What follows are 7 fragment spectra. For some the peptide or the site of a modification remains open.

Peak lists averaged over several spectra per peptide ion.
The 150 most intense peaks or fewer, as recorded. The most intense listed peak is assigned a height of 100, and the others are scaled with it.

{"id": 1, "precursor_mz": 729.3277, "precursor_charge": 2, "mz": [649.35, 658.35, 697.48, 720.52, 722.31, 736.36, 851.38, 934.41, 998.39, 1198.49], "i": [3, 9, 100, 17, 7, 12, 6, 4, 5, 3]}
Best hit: (+144.10)-DSIM(+15.99)DSTVNC(+57.02)R
How sure: almost certain
Close rivals: none
Identified fragments: p-H2O²⁺ at 720.52, y6 at 736.36, b5 at 722.31, y7 at 851.38, y8 at 998.39, y10 at 1198.49, y5 at 649.35

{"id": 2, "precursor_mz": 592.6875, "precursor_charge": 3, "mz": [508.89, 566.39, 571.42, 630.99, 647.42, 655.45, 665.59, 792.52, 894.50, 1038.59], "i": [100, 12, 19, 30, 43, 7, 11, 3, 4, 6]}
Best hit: (+144.10)-ELK(+144.10)DEILEVAGK(+144.10)
How sure: about even
Close rivals: none
Identified fragments: b6²⁺ at 508.89, y5 at 647.42

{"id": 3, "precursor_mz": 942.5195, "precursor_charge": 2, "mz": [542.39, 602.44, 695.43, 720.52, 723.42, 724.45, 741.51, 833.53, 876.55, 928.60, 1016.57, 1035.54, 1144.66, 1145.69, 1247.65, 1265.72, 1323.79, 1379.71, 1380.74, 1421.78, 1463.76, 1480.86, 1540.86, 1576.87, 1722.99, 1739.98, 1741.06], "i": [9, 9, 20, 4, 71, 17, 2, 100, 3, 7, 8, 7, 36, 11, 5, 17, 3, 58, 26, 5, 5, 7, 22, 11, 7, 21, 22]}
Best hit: (+144.10)-SITNYQSINVDTLK(+144.10)
How sure: highly likely
Close rivals: none
Identified fragments: y6 at 833.53, b5 at 723.42, b11 at 1379.71, y9-NH3 at 1144.66, b11+i at 1380.74, a5 at 695.43, b5+i at 724.45, y9-NH3+i at 1145.69, b13-NH3 at 1576.87, b4-H2O at 542.39, y4-H2O at 602.44, y8-NH3 at 1016.57, b12 at 1480.86, y7-H2O at 928.60, y11-NH3 at 1421.78, b12-NH3 at 1463.76, b10-NH3 at 1247.65

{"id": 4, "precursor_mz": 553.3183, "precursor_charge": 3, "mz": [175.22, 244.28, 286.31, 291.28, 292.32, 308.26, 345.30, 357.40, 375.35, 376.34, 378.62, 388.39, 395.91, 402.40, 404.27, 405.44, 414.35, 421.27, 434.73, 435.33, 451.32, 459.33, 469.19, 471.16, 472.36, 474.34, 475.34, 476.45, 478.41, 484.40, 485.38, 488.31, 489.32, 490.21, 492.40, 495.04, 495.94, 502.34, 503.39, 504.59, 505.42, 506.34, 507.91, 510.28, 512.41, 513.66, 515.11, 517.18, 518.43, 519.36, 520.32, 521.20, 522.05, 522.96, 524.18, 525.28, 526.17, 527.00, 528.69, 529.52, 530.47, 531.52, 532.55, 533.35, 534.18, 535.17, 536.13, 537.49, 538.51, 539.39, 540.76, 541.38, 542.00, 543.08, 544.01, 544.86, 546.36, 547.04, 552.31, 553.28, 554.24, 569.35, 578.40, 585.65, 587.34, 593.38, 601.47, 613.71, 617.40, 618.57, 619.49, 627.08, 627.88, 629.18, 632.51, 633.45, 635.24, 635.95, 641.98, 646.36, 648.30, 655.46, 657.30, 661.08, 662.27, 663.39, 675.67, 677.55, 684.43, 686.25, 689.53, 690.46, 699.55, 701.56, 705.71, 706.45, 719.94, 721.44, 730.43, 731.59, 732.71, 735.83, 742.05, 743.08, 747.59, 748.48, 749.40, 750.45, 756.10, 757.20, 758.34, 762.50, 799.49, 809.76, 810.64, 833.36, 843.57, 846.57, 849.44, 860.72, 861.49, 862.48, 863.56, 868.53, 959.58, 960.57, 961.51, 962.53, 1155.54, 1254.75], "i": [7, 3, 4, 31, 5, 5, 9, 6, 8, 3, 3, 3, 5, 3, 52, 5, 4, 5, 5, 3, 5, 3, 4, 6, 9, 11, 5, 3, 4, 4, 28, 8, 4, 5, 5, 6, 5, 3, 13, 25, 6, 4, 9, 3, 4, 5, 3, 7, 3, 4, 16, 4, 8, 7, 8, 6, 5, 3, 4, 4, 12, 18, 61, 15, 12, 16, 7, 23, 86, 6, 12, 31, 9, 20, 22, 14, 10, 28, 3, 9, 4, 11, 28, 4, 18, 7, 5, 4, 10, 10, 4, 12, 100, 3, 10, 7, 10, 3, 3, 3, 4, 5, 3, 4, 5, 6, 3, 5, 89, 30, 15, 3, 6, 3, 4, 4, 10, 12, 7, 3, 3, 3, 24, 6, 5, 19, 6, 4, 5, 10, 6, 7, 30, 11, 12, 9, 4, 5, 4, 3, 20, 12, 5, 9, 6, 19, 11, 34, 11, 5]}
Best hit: (+144.10)-FTTVQFTGEVLK(+144.10)
How sure: highly likely
Close rivals: none
Identified fragments: b10²⁺ at 627.88, y2 at 404.27, y1 at 291.28, b9²⁺ at 578.40, b7²⁺ or y3-H2O at 485.38, y5 at 689.53, y3 at 503.39, b5 at 721.44, b9 at 1155.54, b9-H2O²⁺ at 569.35, y4 at 632.51, b6 at 868.53, y5²⁺ at 345.30, b4 at 593.38, y2+i at 405.44, b10 at 1254.75, y5+i at 690.46

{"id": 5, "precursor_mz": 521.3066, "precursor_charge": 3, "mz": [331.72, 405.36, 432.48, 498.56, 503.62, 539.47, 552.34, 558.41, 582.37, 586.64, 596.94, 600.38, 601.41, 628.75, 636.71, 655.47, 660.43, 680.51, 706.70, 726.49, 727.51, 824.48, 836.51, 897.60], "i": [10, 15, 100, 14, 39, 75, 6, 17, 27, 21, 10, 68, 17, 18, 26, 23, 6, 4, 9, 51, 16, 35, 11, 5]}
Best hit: (+144.10)-NIAIVAHVDHGK(+144.10)
How sure: almost certain
Close rivals: none
Identified fragments: b7²⁺ at 432.48, b9²⁺ at 539.47, y4 at 600.38, b6 at 726.49, y8²⁺ at 503.62, y4-H2O at 582.37, b11²⁺ at 636.71, b5 at 655.47, y4+i at 601.41, b6+i at 727.51, y6 at 836.51

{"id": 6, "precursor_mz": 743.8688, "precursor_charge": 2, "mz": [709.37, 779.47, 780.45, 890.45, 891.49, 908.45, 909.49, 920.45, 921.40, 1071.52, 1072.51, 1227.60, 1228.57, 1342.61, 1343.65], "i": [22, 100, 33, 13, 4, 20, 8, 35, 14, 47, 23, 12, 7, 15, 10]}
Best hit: (+144.10)-DGVYEPDFEK(+144.10)
How sure: almost certain
Close rivals: none
Identified fragments: y5 at 779.47, y7 at 1071.52, b7 at 920.45, y5+i at 780.45, y7+i at 1072.51, y6 at 908.45, b7+i at 921.40, y6-H2O at 890.45, y9 at 1227.60, y6+i at 909.49, y9+i at 1228.57

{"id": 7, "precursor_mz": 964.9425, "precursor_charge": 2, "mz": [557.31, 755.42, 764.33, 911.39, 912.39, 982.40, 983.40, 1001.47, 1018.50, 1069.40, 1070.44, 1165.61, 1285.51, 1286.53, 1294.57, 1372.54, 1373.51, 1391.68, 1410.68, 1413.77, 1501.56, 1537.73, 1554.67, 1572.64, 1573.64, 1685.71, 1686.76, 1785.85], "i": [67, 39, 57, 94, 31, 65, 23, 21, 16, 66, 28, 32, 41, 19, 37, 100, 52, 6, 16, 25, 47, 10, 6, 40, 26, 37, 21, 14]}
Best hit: (+144.10)-VLAESESSAFEDQC(+57.02)GR
How sure: almost certain
Close rivals: none
Identified fragments: y12 at 1372.54, y7 at 911.39, b4 at 557.31, y9 at 1069.40, y8 at 982.40, y6 at 764.33, y12+i at 1373.51, y13 at 1501.56, y11 at 1285.51, y14 at 1572.64, b6-H2O at 755.42, b11 at 1294.57, y15 at 1685.71, b10 at 1165.61, y7+i at 912.39, y9+i at 1070.44, y14+i at 1573.64, y8+i at 983.40, b9-NH3 at 1001.47, y15+i at 1686.76, y11+i at 1286.53, b9 at 1018.50, b13 at 1537.73, b12-H2O at 1391.68, y14-H2O at 1554.67

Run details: Organism: Arabidopsis thaliana. MS2 fragmentation method: CID. Low-resolution MS/MS; allow 0.5 m/z on fragment masses.